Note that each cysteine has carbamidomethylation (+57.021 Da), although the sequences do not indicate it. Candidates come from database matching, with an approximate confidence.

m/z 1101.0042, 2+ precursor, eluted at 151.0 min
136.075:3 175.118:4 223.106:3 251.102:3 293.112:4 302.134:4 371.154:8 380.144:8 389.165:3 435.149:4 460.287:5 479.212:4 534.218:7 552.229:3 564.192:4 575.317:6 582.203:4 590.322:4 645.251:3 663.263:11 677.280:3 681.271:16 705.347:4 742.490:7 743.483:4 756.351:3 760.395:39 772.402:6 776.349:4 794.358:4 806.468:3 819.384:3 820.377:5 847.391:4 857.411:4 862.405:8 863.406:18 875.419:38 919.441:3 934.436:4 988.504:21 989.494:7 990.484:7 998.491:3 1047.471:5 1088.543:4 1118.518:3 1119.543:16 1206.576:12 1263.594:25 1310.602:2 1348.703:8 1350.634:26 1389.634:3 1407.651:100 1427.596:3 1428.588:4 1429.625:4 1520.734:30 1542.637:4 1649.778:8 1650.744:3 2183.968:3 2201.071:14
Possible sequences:
* SDVSYEIGSGSMLDGQDTALR: 99%
Elemental formula: C90H145N25O37S; Calculated monoisotopic mass: 2199.9954 Da; Error: -0.7 ppm; Intensity explained: 72%; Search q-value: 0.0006; From protein: Trigger factor (tig, A0A2I1HZC6); Residues: 188-208; Termini: one end was not made by the enzyme
Peak labels: 1407.65: y14, 760.40: y7, 875.42: y8, 1520.73: y15, 1350.63: y13, 1263.59: y12, 988.50: y9, 681.27: b6, 1119.54: y10, 1206.58: y11, 663.26: b6-H2O, 380.14: int SYE, 371.15: b4-H2O, 1649.78: y16, 534.22: b5-H2O, 575.32: y5, 460.29: y4, 776.35: b7-H2O, 302.13: b3, 293.11: int YE, 175.12: y1, 794.36: b7, 857.41: y8-H2O, 479.21: int VSYE, 389.17: b4, 251.10: int SY, 1389.63: y14-H2O, 552.23: b5, 136.08: Imm-Y, 223.11: int SY-CO

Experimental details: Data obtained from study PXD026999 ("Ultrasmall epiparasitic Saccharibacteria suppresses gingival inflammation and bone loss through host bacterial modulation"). The sample was obtained from Schaalia odontolytica. Sample conditions: material: cell wall; medium: brain heart infusion (BHI) broth; time: 24 h growth; extract: mutanolysin-released cell wall proteins. Peptides were produced with trypsin as the protease. MS used: Orbitrap Fusion.